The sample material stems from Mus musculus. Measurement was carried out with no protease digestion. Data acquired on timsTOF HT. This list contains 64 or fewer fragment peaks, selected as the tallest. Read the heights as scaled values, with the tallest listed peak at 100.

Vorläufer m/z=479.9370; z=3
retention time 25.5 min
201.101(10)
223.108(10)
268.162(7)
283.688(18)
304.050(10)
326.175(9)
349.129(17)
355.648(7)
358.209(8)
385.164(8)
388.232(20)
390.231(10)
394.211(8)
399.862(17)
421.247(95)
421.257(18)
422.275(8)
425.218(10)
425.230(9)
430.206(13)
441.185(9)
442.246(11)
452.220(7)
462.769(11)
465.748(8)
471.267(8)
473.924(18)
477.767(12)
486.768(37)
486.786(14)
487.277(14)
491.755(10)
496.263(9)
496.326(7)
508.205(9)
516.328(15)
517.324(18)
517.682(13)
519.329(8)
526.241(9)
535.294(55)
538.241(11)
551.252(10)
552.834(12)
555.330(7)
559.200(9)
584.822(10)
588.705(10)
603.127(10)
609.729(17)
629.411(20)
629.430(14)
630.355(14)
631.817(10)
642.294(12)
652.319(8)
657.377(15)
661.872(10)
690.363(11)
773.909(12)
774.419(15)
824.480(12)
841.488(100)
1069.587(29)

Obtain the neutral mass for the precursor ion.
The value is 1436.789 Da, the product of (m/z − 1.00728) and 3.

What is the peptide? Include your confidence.
1) TAPVPMPDLKNVR - 0.99

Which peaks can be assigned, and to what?
841.49 -> y7, 421.25 -> y7^2, 535.29 -> y9^2, 486.77 -> y8^2, 1069.59 -> y9, 629.41 -> y5, 388.23 -> y3, 473.92 -> p-18^3, 516.33 -> y4, 477.77 -> y8-18^2, 425.22 -> int PVPM, 584.82 -> y10^2

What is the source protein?
Microtubule-associated protein tau (Mapt, P10637), residues 537 to 549.